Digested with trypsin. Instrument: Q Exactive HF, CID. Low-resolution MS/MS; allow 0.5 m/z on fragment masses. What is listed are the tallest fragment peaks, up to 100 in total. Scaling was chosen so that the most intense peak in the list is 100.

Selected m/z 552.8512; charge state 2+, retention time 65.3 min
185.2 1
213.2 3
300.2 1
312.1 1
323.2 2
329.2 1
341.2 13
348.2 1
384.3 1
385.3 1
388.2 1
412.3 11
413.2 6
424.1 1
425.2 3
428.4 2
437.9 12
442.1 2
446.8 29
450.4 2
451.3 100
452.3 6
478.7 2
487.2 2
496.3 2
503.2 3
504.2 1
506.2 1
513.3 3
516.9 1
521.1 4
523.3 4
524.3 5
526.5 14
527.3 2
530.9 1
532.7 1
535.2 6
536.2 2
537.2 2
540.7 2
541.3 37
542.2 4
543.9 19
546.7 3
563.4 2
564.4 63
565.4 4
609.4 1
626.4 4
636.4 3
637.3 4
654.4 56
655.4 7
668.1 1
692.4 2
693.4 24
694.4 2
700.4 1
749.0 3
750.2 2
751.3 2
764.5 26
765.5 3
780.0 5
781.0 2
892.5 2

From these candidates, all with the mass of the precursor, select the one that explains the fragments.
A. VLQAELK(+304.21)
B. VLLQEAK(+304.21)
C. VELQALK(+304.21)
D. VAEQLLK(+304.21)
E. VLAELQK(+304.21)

Answer: A (VLQAELK(+304.21)). Matches (b and y ions) = 12 for A, 6 for B, 5 for C, 7 for D and 9 for E.

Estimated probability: 0.99
Peak identities:
m/z 213.2: b2+
m/z 341.2: b3+
m/z 412.3: b4+
m/z 437.9: y5-H2O++
m/z 446.8: y5++
m/z 451.3: y1+
m/z 452.3: y1+ iso1
m/z 513.3: a5+
m/z 523.3: b5-H2O+
m/z 524.3: b5-NH3+
m/z 541.3: b5+
m/z 542.2: b5+ iso1
m/z 543.9: p-H2O++
m/z 564.4: y2+
m/z 565.4: y2+ iso1
m/z 626.4: a6+
m/z 636.4: b6-H2O+
m/z 637.3: b6-NH3+
m/z 654.4: b6+
m/z 655.4: b6+ iso1
m/z 693.4: y3+
m/z 694.4: y3+ iso1
m/z 764.5: y4+
m/z 765.5: y4+ iso1
m/z 892.5: y5+